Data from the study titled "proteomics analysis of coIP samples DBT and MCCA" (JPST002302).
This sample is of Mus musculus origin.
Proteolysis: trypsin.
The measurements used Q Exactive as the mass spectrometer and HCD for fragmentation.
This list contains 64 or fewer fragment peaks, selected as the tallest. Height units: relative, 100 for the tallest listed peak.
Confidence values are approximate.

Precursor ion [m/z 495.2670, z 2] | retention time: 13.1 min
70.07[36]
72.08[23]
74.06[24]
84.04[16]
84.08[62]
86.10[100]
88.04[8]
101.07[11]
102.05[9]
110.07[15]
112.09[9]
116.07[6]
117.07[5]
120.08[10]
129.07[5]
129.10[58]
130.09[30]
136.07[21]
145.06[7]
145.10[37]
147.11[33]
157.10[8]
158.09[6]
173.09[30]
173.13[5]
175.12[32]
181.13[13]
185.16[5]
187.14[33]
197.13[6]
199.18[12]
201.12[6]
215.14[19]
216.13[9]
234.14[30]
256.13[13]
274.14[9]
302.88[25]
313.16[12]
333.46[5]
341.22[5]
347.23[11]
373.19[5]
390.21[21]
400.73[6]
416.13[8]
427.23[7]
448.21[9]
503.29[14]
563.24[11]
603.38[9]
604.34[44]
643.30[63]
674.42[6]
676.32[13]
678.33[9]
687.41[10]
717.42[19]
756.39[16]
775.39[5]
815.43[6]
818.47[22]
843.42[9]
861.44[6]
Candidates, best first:
* (ac)-RIDTDLSK (medium, 80%)
Annotated peaks:
| m/z | ion |
|---|---|
| 74.06 | Imm-T |
| 84.08 | Imm-K-NH3 |
| 86.10 | Imm-L/I |
| 88.04 | Imm-D |
| 112.09 | Imm-R-NH3 |
| 129.10 | y1-H2O |
| 130.09 | y1-NH3 |
| 147.11 | y1 |
| 216.13 | y2-H2O |
| 234.14 | y2 |
| 256.13 | b4-NH3^2+ |
| 347.23 | y3 |
| 427.23 | b3 |
| 643.30 | b5 |
| 678.33 | y6 |
| 756.39 | b6 |
| 815.43 | a7 |
| 843.42 | b7 |